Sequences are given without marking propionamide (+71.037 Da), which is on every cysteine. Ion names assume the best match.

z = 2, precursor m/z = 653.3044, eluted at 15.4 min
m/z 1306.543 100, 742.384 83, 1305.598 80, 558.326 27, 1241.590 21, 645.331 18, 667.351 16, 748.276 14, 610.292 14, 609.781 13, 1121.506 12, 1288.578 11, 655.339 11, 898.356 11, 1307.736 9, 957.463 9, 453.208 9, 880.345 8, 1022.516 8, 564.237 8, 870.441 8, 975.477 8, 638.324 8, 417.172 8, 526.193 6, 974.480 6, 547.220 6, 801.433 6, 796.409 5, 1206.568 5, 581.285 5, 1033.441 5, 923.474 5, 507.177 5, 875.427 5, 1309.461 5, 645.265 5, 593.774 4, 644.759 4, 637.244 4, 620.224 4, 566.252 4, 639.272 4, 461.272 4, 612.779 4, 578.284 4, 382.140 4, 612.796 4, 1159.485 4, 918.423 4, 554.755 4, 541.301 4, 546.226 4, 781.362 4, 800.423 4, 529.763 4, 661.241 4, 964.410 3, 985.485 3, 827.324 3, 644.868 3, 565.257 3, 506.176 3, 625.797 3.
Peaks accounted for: {"y4": 461.272, "y5 +P": 558.326, "y7 +NQ": 800.423, "y8 +C": 974.480, "y9 +M[+15.9949]": 1121.506, "y10²⁺ +P": 609.781, "b4": 506.176, "b5 +N": 620.224, "b6 +Q": 748.276, "b10": 1159.485, "y5-NH3": 541.301, "y8-NH3": 957.463, "b7-H2O": 827.324, "precursor": 1305.598}
Sequence: SPM[+15.9949]CNQPSINK (confidence 0.99)
Elemental formula: C52H88N16O19S2; Monoisotopic mass: 1304.5853 Da; Share of listed intensity explained: 27%; Bonds covered: 8 of 10; Taxon: Homo sapiens; Measured neutral mass: 1304.594 Da; Order not shown by the fragments: S8-N10

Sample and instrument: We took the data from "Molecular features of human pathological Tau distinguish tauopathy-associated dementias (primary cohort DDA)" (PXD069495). This sample is of Homo sapiens origin. Conditions of this sample: material: cerebral cortex; clinical group: chronic traumatic encephalopathy; extract: sarkosyl-insoluble fraction. The protease here was trypsin. Instrument used: timsTOF Pro.